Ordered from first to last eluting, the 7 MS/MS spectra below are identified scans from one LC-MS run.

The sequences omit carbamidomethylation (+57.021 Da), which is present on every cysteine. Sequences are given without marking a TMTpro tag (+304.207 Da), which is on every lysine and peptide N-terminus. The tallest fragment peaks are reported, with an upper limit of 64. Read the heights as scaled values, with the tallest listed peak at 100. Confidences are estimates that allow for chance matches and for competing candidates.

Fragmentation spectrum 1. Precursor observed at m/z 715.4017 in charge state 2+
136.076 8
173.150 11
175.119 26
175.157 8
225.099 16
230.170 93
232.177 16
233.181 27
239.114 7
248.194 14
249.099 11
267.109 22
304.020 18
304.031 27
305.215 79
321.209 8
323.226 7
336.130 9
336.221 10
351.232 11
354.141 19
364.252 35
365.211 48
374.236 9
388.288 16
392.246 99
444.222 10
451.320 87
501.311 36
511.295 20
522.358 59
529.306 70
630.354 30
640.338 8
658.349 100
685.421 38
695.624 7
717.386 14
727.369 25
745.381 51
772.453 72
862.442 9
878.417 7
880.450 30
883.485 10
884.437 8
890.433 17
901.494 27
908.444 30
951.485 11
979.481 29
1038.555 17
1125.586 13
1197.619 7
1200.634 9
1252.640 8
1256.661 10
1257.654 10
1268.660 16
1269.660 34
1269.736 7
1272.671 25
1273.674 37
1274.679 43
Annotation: 451.320 -> y(1) +K, 522.358 -> y(2) +A, 685.421 -> y(3) +Y, 772.453 -> y(4) +S, 901.494 -> y(5) +E, 1038.555 -> y(6) +H, 392.246 -> b(1) +S, 529.306 -> b(2) +H, 658.349 -> b(3) +E, 745.381 -> b(4) +S, 908.444 -> b(5) +Y, 979.481 -> b(6) +A, 883.485 -> y(5)-18, 511.295 -> b(2)-18, 640.338 -> b(3)-18, 727.369 -> b(4)-18, 890.433 -> b(5)-18, 364.252 -> a(1), 501.311 -> a(2), 630.354 -> a(3), 717.386 -> a(4), 880.450 -> a(5), 951.485 -> a(6), 239.114 -> int(HE-28), 249.099 -> int(HE-18), 267.109 -> int(HE), 336.130 -> int(HES-18), 354.141 -> int(HES), 136.076 -> immonium Y, 305.215 -> whole tag
Best hit: SHESYAK - secure

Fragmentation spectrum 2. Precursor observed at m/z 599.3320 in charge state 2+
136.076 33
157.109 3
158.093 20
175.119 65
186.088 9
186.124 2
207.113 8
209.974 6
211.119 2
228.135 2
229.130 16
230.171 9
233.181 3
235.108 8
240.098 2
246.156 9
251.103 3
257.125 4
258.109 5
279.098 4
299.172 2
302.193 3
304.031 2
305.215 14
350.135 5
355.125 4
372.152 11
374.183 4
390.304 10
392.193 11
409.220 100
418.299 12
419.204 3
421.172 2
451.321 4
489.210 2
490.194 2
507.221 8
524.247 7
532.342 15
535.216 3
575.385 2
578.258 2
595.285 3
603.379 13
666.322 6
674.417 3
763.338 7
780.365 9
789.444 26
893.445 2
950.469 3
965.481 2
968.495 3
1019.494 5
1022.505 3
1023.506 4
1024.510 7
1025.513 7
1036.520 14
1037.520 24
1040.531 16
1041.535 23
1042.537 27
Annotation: 175.119 -> y(1) +R, 246.156 -> y(2) +A, 409.220 -> y(3) +Y, 524.247 -> y(4) +D, 595.285 -> y(5) +A, 666.322 -> y(6) +A, 780.365 -> y(7) +N, 418.299 -> b(1) +I, 532.342 -> b(2) +N, 603.379 -> b(3) +A, 674.417 -> b(4) +A, 789.444 -> b(5) +D, 157.109 -> y(1)-18, 158.093 -> y(1)-17, 229.130 -> y(2)-17, 392.193 -> y(3)-17, 507.221 -> y(4)-17, 578.258 -> y(5)-17, 763.338 -> y(7)-17, 390.304 -> a(1), 575.385 -> a(3), 186.088 -> int(NA), 207.113 -> int(YA-28), 235.108 -> int(YA), 251.103 -> int(DY-28), 257.125 -> int(NAA), 258.109 -> int(AAD), 279.098 -> int(DY), 350.135 -> int(ADY), 372.152 -> int(NAAD), 421.172 -> int(AADY), 136.076 -> immonium Y, 305.215 -> whole tag
Best hit: INAADYAR - secure

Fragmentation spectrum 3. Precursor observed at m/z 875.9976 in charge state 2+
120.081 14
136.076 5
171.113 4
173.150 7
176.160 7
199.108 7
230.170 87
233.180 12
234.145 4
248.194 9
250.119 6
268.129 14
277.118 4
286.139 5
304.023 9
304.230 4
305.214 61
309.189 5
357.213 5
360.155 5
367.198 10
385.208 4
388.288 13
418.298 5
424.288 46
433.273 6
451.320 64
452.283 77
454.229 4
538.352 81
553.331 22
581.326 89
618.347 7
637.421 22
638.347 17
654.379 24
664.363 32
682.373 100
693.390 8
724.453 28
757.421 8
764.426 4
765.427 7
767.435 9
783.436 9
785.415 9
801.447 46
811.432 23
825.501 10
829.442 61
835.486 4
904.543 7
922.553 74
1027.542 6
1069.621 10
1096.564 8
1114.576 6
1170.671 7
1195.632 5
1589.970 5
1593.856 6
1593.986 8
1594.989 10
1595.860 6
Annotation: 451.320 -> y(1) +K, 538.352 -> y(2) +S, 637.421 -> y(3) +V, 724.453 -> y(4) +S, 825.501 -> y(5) +T, 922.553 -> y(6) +P, 1069.621 -> y(7) +F, 1170.671 -> y(8) +T, 452.283 -> b(1) +F, 581.326 -> b(2) +E, 682.373 -> b(3) +T, 829.442 -> b(4) +F, 1027.542 -> b(6) +PT, 1114.576 -> b(7) +S, 904.543 -> y(6)-18, 664.363 -> b(3)-18, 811.432 -> b(4)-18, 1096.564 -> b(7)-18, 1195.632 -> b(8)-18, 424.288 -> a(1), 553.331 -> a(2), 654.379 -> a(3), 801.447 -> a(4), 171.113 -> int(PT-28), 199.108 -> int(PT), 268.129 -> int(PTS-18), 286.139 -> int(PTS), 385.208 -> int(PTSV), 120.081 -> immonium F, 305.214 -> whole tag
Best hit: FETFPTSVSK - secure

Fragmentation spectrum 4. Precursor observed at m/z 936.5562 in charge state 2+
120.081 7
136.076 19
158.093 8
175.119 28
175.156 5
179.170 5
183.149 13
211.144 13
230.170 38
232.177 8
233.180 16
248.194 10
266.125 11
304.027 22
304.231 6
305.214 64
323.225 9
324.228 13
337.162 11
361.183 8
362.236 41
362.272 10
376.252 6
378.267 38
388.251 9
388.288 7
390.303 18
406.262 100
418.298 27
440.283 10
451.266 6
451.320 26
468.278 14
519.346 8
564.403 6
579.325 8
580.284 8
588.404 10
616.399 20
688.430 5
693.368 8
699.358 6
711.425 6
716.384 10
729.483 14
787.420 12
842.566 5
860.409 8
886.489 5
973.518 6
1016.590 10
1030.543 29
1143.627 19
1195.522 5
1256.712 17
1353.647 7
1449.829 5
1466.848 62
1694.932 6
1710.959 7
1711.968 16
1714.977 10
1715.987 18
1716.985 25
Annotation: 175.119 -> y(1) +R, 451.266 -> y(3) +IY, 579.325 -> y(4) +Q, 716.384 -> y(5) +H, 787.420 -> y(6) +A, 886.489 -> y(7) +V, 973.518 -> y(8) +S, 1030.543 -> y(9) +G, 1143.627 -> y(10) +L, 1256.712 -> y(11) +L, 1466.848 -> y(13) +PI, 406.262 -> b(1) +T, 616.399 -> b(3) +PI, 729.483 -> b(4) +L, 842.566 -> b(5) +L, 711.425 -> b(11)^2+, 158.093 -> y(1)-17, 699.358 -> y(5)-17, 1449.829 -> y(13)-17, 378.267 -> a(1), 588.404 -> a(3), 183.149 -> int(PI-28), 211.144 -> int(PI), 266.125 -> int(HQ), 324.228 -> int(PIL), 337.162 -> int(AHQ), 136.076 -> immonium Y, 305.214 -> whole tag
Best hit: TPILLGSVAHQIYR - secure

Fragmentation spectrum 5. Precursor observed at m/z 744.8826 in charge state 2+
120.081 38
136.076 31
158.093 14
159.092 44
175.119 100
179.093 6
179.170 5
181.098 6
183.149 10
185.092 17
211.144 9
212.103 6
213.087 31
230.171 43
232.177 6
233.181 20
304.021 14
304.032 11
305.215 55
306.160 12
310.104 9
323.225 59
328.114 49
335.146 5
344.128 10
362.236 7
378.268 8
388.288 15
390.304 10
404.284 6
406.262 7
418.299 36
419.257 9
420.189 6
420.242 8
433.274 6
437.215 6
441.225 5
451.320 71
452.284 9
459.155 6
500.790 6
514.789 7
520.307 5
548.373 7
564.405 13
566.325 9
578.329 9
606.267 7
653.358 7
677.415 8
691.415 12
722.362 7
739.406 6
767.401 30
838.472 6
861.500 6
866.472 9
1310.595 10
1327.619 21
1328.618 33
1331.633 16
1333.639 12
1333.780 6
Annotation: 175.119 -> y(1) +R, 437.215 -> y(3) +FD, 722.362 -> y(5) +VW, 362.236 -> b(1) +G, 419.257 -> b(2) +G, 566.325 -> b(3) +F, 653.358 -> b(4) +S, 767.401 -> b(5) +N, 866.472 -> b(6) +V, 158.093 -> y(1)-17, 420.189 -> y(3)-17, 606.267 -> y(4)-17, 739.406 -> a(5), 838.472 -> a(6), 120.081 -> immonium F, 159.092 -> immonium W, 305.215 -> whole tag
Best hit: GGFSNVWFDR - secure

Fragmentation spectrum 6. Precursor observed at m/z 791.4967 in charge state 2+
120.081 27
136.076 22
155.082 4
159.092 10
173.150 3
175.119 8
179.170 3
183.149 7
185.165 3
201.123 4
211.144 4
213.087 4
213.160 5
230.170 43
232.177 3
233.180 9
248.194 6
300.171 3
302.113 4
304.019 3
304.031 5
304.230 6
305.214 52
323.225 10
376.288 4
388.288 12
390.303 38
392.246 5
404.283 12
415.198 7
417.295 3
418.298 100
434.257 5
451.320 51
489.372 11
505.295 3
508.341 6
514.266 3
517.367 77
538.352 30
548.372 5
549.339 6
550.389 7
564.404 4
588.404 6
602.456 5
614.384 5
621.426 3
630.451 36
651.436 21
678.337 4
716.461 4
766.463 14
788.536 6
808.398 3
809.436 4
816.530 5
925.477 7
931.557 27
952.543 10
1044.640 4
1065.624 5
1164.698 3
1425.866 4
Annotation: 451.320 -> y(1) +K, 538.352 -> y(2) +S, 651.436 -> y(3) +I, 766.463 -> y(4) +D, 952.543 -> y(5) +W, 1065.624 -> y(6) +L, 1164.698 -> y(7) +V, 418.298 -> b(1) +L, 517.367 -> b(2) +V, 630.451 -> b(3) +L, 816.530 -> b(4) +W, 931.557 -> b(5) +D, 1044.640 -> b(6) +I, 390.303 -> a(1), 489.372 -> a(2), 602.456 -> a(3), 788.536 -> a(4), 185.165 -> int(VL-28), 201.123 -> int(IS), 213.160 -> int(VL), 300.171 -> int(LW), 302.113 -> int(WD), 415.198 -> int(LWD), 514.266 -> int(VLWD), 159.092 -> immonium W, 305.214 -> whole tag
Best hit: LVLWDISK - secure

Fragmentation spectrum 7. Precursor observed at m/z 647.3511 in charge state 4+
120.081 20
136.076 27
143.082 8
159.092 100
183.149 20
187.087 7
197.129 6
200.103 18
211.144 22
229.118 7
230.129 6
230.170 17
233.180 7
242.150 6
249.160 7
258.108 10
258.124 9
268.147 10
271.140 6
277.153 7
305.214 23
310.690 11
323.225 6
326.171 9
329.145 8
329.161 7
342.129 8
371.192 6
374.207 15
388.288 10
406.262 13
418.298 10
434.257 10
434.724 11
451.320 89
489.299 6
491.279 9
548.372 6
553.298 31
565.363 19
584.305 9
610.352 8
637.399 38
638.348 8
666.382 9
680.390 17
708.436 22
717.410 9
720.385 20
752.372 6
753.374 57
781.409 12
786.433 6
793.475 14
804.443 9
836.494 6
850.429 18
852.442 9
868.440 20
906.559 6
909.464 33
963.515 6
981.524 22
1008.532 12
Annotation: 451.320 -> y(1) +K, 637.399 -> y(2) +W, 708.436 -> y(3) +A, 836.494 -> y(4) +Q, 406.262 -> b(1) +T, 553.298 -> b(2) +M[+15.9949], 666.382 -> b(3) +L, 781.409 -> b(4) +D, 868.440 -> b(5) +S, 981.524 -> b(6) +L, 310.690 -> y(2)-17^2+, 489.299 -> b(2)-64, 717.410 -> b(4)-64, 804.443 -> b(5)-64, 850.429 -> b(5)-18, 963.515 -> b(6)-18, 143.082 -> int(AA), 200.103 -> int(AQ), 229.118 -> int(LD), 230.129 -> int(WA-28), 242.150 -> int(LQ), 258.108 -> int(QE), 258.124 -> int(WA), 271.140 -> int(AAQ), 329.145 -> int(AQE), 329.161 -> int(WAA), 371.192 -> int(QEL), 159.092 -> immonium W, 305.214 -> whole tag
Best hit: TM[+15.9949]LDSLWAAAQELQAWK - secure

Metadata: The sample analysed here came from Rattus norvegicus. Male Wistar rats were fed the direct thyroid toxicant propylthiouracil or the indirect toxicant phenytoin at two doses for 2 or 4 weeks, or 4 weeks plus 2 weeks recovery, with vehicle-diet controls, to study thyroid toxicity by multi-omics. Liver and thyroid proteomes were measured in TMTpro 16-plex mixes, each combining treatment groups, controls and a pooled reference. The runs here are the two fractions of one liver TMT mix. Sample conditions: strain: Wistar (RjHan:WI), male; material: liver; fraction: 1. Digestion of the proteins employed trypsin. The spectra come from Q Exactive HF, and fragmentation was by HCD.